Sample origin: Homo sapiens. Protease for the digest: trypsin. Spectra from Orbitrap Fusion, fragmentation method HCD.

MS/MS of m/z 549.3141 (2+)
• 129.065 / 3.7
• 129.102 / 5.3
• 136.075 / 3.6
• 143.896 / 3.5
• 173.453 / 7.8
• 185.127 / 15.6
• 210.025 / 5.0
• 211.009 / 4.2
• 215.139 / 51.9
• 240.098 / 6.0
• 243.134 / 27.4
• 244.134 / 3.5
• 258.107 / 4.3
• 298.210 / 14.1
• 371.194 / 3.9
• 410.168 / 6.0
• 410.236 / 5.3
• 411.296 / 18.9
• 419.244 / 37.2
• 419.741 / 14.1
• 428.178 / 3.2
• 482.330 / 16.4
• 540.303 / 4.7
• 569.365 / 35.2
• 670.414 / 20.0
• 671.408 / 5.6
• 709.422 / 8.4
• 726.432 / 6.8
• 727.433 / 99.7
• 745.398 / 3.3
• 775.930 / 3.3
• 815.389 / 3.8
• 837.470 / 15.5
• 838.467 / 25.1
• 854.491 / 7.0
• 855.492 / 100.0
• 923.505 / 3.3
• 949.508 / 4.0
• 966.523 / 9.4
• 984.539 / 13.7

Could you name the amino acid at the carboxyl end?
Arginine (R).

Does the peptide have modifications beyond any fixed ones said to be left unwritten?
Yes. The peptide carries the following: a heavy SILAC label on R10.

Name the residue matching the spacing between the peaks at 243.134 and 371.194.
Measured gap 128.060 versus residue mass 128.059: a match to glutamine (Q).

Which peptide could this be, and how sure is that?
LEQGTSALIR[+10.0083]
Chance of being right: 0.99

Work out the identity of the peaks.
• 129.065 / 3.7 ?
• 129.102 / 5.3 ?
• 136.075 / 3.6 ?
• 143.896 / 3.5 ?
• 173.453 / 7.8 ?
• 185.127 / 15.6 y1
• 210.025 / 5.0 ?
• 211.009 / 4.2 ?
• 215.139 / 51.9 a2
• 240.098 / 6.0 internal EQ-18
• 243.134 / 27.4 b2
• 244.134 / 3.5 ?
• 258.107 / 4.3 internal EQ
• 298.210 / 14.1 y2
• 371.194 / 3.9 b3
• 410.168 / 6.0 ?
• 410.236 / 5.3 ?
• 411.296 / 18.9 y3
• 419.244 / 37.2 y8-18(2+)
• 419.741 / 14.1 y8-17(2+)
• 428.178 / 3.2 ?
• 482.330 / 16.4 y4
• 540.303 / 4.7 precursor-18(2+)
• 569.365 / 35.2 y5
• 670.414 / 20.0 y6
• 671.408 / 5.6 ?
• 709.422 / 8.4 y7-18
• 726.432 / 6.8 ?
• 727.433 / 99.7 y7
• 745.398 / 3.3 ?
• 775.930 / 3.3 ?
• 815.389 / 3.8 ?
• 837.470 / 15.5 ?
• 838.467 / 25.1 y8-17
• 854.491 / 7.0 ?
• 855.492 / 100.0 y8
• 923.505 / 3.3 ?
• 949.508 / 4.0 ?
• 966.523 / 9.4 y9-18
• 984.539 / 13.7 y9

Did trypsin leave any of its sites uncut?
Missed cleavages: none.